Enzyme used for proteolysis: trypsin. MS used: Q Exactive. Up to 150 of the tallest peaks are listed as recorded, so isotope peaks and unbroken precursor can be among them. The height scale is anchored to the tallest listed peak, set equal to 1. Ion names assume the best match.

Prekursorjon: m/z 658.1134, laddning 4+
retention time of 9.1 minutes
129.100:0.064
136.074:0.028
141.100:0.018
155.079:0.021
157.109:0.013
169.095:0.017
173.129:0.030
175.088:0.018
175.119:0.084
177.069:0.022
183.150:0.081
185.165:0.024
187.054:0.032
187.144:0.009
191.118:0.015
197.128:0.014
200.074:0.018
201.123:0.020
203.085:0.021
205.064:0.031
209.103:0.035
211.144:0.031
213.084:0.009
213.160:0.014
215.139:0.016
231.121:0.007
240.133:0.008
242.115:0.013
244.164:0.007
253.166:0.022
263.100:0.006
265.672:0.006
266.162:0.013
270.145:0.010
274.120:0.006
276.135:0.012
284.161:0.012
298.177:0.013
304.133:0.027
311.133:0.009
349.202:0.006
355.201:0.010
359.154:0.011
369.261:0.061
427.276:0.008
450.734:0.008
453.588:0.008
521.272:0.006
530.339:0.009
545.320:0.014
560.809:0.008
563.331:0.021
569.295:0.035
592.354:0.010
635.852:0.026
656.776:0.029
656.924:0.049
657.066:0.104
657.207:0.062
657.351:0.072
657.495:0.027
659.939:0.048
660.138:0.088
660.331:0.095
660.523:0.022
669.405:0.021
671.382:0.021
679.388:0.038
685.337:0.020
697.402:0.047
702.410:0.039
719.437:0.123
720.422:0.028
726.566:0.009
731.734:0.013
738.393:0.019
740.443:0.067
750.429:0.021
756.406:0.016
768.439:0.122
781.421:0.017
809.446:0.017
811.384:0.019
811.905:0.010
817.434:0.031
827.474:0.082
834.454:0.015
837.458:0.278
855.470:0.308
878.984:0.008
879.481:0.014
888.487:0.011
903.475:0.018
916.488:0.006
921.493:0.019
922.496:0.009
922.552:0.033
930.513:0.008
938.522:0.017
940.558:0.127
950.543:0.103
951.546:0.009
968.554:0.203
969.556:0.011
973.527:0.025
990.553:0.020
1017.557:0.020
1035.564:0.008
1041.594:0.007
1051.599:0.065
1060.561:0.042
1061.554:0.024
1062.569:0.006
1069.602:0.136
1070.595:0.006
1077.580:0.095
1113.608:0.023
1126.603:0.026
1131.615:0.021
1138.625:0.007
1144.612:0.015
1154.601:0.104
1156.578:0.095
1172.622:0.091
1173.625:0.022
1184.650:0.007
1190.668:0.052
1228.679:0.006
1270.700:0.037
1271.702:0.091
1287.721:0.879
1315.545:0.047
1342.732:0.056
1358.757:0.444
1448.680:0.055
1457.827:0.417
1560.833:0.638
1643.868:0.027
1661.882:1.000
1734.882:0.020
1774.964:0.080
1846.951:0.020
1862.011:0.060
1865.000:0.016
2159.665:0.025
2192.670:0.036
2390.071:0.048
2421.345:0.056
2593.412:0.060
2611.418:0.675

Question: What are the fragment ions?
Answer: y1-H2O (157.109); int SL-CO (173.129); y1 (175.119); int TC-CO (177.069); int PL-CO (183.150); a2 (185.165); int TC-H2O (187.054); int LT-CO (187.144); int LT-H2O (197.128); int SL (201.123); int CV (203.085); int TC (205.064); int PL (211.144); b2 (213.160); int LT (215.139); int PGS (242.115); b5-H2O(2+) (253.166); int FQ (276.135); int PLS (298.177); int TCV (304.133); b7(2+) (349.202); int PLSG (355.201); int SGVD (359.154); b3 (369.261); y3-NH3 (427.276); y12(3+) (453.588); int FQLR (545.320); int PLSGVD (569.295); b6-H2O (592.354); y11-NH3(2+) (635.852); a7 (669.405); b7-H2O (679.388); b7 (697.402); y5-NH3 (702.410); y5 (719.437); a8 (740.443); b8-H2O (750.429); b8 (768.439); y6-NH3 (817.434); a9 (827.474); y6 (834.454); b9-H2O (837.458); b9 (855.470); y16-H2O(2+) (878.984); y16-NH3(2+) (879.481); a10 (940.558); b10-H2O (950.543); b10-H2O isotope (951.546); b10 (968.554); b10 isotope (969.556); y8-NH3 (973.527); y8 (990.553); b11-H2O (1051.599); y9-NH3 (1060.561); b11 (1069.602); y9 (1077.580); a12 (1144.612); b12-H2O (1154.601); b12 (1172.622); b12 isotope (1173.625); y10 (1190.668); y11-NH3 (1270.700); y11 (1287.721); y12 (1358.757); y13 (1457.827); y14 (1560.833); y15-H2O (1643.868); y15 (1661.882); y16 (1774.964); y17 (1862.011)

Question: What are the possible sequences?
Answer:
1) VLRPGSSASLTCVAPLSGVDFQLRR, probability 99%

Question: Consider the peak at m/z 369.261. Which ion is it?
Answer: mz=369.261; ion=b3; description=the first 3 residues (VLR), charge 1+

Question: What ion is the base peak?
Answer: You are looking at y15 at m/z 1661.882, which corresponds to the last 15 residues (TCVAPLSGVDFQLRR), charge 1+.

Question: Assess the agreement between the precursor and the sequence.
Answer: By calculation the m/z is 658.1115, which means an error of +2.9 ppm.

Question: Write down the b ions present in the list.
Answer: b2, b3, b7, b8, b9, b10, b11 and b12.